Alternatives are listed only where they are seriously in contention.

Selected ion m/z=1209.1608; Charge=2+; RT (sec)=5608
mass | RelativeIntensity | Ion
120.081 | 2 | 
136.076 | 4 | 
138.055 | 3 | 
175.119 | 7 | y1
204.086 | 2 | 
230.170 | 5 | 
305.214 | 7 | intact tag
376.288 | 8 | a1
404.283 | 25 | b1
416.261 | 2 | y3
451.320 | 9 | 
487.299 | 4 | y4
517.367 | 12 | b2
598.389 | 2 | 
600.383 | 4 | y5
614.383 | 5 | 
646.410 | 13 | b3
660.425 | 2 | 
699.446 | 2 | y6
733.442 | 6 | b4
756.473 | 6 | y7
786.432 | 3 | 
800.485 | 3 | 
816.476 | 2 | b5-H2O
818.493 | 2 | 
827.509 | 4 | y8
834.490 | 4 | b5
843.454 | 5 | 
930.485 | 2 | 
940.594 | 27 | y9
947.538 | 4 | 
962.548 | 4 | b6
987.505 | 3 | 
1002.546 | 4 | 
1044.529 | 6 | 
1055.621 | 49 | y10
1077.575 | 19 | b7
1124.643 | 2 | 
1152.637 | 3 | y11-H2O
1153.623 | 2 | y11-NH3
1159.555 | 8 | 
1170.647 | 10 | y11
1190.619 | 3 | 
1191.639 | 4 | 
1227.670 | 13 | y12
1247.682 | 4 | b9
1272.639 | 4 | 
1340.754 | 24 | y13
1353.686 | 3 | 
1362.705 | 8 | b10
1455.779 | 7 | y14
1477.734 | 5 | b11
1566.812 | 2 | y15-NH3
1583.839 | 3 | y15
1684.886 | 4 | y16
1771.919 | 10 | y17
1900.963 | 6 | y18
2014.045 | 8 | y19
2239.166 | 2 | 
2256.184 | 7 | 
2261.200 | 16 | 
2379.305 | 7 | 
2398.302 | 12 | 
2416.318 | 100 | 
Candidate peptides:
1. [TMTpro]-VIESTQDLGN[Deamidated]DLAGVLALQR, near certain, 99%
Modifications: a TMTpro tag on the N-terminus and deamidation on N10 | Chemical formula: C98[13C]7H178N26[15N]2O36 | Calculated mass: 2416.3134 Da | Backbone bonds with an ion: 18 of 19 | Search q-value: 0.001 | Protein match: Spectrin beta chain, non-erythrocytic 2 (Sptbn2, Q9QWN8) | Organism: Rattus norvegicus | Precursor neutral mass: 2416.307 Da | Order not shown by the fragments: L18-Q19

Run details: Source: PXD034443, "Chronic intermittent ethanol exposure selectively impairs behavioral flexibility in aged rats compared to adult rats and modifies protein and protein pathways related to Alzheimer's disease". The sample was sourced from Rattus norvegicus. Sample conditions: material: hippocampus; time: young adult (8 weeks old at start); tmt mix: ethanol gavage and water gavage rats; fraction: 20. The digestion used trypsin. What were the spectra measured on? Q Exactive HF.